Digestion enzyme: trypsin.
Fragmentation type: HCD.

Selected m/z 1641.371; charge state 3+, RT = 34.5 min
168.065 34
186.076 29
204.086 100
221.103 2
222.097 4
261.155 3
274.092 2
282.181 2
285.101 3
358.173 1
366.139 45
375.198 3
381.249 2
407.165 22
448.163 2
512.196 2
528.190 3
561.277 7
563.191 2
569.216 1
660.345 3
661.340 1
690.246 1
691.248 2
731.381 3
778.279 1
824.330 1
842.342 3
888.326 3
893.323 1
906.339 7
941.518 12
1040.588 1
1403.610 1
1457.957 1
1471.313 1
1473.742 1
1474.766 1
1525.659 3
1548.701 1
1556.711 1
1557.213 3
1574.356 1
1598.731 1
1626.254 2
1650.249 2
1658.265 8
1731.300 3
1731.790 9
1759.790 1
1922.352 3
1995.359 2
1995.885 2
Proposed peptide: no reliable match
Measured neutral mass: 4921.091 Da